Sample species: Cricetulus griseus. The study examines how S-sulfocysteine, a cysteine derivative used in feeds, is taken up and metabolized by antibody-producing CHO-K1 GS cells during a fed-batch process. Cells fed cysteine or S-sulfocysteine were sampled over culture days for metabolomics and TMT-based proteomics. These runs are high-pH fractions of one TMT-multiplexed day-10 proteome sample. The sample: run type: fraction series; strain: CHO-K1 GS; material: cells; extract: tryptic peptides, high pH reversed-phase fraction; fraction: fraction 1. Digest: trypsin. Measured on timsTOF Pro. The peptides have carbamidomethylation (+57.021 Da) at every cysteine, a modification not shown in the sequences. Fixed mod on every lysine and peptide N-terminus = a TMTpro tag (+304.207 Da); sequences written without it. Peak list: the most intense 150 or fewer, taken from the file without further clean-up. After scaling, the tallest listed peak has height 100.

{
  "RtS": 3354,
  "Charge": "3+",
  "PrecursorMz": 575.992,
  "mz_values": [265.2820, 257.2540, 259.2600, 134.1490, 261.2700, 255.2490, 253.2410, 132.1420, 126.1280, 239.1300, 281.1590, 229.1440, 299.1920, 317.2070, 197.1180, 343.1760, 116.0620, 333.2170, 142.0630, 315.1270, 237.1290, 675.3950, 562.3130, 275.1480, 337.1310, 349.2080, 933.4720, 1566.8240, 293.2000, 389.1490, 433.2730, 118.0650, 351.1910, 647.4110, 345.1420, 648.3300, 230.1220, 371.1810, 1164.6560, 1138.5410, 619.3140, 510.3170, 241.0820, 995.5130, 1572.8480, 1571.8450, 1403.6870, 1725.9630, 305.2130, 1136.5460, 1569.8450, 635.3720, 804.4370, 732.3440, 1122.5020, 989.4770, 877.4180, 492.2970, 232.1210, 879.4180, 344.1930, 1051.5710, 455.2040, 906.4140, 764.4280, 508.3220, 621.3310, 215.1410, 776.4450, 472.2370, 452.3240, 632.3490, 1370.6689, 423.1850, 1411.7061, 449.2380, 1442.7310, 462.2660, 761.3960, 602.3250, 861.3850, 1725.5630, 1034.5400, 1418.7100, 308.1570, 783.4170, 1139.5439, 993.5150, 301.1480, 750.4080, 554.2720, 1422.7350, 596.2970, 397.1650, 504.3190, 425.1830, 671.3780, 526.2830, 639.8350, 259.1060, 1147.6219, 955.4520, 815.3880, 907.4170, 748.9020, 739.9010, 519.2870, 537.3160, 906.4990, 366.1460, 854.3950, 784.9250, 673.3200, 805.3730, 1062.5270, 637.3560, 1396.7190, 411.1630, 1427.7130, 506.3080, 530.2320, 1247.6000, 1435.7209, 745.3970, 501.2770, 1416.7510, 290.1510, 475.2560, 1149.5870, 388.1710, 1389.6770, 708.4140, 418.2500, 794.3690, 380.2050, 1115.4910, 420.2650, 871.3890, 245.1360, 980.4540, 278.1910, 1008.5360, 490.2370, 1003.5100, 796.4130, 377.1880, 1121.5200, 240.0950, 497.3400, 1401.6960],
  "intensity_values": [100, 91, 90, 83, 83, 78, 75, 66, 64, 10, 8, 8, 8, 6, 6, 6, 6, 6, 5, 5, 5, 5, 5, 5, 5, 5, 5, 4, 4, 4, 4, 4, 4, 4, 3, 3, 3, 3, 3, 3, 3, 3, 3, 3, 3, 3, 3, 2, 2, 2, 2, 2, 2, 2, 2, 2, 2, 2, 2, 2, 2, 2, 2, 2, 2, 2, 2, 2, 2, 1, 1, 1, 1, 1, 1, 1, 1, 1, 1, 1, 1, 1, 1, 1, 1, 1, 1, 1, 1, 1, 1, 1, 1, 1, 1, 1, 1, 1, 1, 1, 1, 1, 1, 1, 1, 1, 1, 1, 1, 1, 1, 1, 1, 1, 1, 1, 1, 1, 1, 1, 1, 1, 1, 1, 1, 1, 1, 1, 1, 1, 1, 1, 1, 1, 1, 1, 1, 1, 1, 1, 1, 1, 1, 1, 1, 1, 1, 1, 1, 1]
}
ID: QELEEEGRK, probability 0.90
Mods: only the fixed ones
Monoisotopic mass: 1724.9554 Da
Source protein: Cytosolic acyl coenzyme A thioester hydrolase (Acot7, A0A8C2LKR1)
Organism: Cricetulus griseus
Neutral mass: 1724.954 Da
Residues whose order the peaks leave open: G7-K9
Explained peaks: 1051.57 is y6; 526.28 is y6^2; 351.19 is y6^3; 1164.66 is y7; 433.27 is b1; 562.31 is b2; 675.40 is b3; 804.44 is b4; 933.47 is b5; 1062.53 is b6; 776.45 is y4-17; 1034.54 is y6-17; 1147.62 is y7-17; 647.41 is a3; 1725.96 is prec; 305.21 is tag ion; 126.13 is reporter ion; 132.14 is reporter ion; 134.15 is reporter ion